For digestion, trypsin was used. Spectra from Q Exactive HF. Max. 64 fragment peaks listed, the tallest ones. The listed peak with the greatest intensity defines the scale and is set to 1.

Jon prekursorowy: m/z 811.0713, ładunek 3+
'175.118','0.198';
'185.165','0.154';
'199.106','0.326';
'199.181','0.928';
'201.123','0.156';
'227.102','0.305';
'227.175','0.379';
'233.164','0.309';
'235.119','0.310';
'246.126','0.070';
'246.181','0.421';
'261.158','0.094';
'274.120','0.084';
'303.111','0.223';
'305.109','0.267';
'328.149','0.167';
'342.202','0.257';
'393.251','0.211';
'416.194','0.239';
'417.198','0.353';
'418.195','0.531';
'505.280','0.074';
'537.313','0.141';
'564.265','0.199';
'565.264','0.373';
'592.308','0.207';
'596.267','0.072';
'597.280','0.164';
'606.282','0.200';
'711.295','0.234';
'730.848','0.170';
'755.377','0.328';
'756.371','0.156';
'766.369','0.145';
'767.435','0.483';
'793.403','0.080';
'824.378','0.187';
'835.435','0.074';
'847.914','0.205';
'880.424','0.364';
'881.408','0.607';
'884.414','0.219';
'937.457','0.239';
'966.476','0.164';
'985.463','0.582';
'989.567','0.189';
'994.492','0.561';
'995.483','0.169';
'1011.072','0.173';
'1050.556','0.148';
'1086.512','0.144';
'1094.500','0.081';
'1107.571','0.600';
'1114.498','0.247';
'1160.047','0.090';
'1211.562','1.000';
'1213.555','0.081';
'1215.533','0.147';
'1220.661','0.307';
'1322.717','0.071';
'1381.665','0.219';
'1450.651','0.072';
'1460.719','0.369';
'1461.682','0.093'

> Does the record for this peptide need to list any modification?
Yes, the following: carbamidomethylation on C18.

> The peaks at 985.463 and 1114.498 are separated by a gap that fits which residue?
Peak-to-peak difference 129.035; matches glutamate (E), residue mass 129.043.

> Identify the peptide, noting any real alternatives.
LLDLDTEHLGIPETEYSC(+57.02)VVK (confident)

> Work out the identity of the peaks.
246.181,y2
505.280,y4
592.308,y5
755.377,y6
884.414,y7
985.463,y8
1114.498,y9
1211.562,y10
606.282,y10++
1381.665,y12
227.175,b2
342.202,b3
937.457,b8
1050.556,b9
1107.571,b10
1220.661,b11
597.280,y10-H2O++
1094.500,y19-NH3++
199.181,a2
199.106,internal PE-CO
227.102,internal PE
328.149,internal PET

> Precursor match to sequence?
Theory gives m/z 811.0736; the error is then -2.8 ppm.

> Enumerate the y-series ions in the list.
y2, y4, y5, y6, y7, y8, y9, y10 and y12.

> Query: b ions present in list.
b2, b3, b8, b9, b10 and b11.